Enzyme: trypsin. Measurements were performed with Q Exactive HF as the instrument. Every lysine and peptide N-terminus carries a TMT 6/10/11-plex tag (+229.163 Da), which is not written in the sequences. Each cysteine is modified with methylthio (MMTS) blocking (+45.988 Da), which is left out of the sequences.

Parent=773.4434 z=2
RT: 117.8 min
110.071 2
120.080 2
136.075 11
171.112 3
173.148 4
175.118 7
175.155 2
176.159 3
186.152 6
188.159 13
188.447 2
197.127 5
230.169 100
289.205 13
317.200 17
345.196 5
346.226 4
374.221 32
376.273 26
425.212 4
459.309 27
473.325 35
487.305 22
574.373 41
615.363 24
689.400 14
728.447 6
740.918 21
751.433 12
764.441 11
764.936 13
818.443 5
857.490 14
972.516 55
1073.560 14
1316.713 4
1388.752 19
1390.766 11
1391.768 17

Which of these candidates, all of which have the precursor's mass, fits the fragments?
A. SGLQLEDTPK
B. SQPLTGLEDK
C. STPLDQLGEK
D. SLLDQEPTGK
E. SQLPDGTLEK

A; SGLQLEDTPK.

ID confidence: 99%
Fragment ions: int GL (171.112); cleaved tag (230.169); a1 (289.205); b1 (317.200); a2 (346.226); b2 (374.221); y1 (376.273); a3 (459.309); y2 (473.325); b3 (487.305); y3 (574.373); b4 (615.363); y4 (689.400); b5 (728.447); p-H2O 2+ (764.441); p-NH3 2+ (764.936); y5 (818.443); b6 (857.490); b7 (972.516); b8 (1073.560)